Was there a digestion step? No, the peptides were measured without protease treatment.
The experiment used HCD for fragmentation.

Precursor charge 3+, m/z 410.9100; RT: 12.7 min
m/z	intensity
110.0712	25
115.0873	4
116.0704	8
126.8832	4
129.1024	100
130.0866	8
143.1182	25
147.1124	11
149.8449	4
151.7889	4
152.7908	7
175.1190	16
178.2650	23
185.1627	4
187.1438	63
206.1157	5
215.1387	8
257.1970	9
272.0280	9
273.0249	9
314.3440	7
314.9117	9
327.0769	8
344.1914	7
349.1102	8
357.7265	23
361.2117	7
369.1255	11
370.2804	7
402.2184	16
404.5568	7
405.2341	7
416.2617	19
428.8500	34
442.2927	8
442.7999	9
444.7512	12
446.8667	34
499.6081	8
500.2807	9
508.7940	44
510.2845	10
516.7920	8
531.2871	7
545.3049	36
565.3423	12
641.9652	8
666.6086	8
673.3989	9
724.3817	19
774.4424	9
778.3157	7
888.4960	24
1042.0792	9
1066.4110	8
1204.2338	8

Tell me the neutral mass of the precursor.
Evaluating 3 × (m/z − 1.00728) gives 1229.708 Da.

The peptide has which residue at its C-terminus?
That is arginine (R).

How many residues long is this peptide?
10 residues long.

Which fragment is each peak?
y1 175.1190, y3 416.2617, y4 545.3049, y5 673.3989, y6 774.4424, y7 888.4960, y7++ 444.7512, y8++ 508.7940, y9++ 565.3423, b2 215.1387, y8-NH3++ 500.2807, a2 187.1438, precursor-NH3+++ 405.2341, int. KNT 344.1914

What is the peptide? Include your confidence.
  TLKNTKEIQR	99%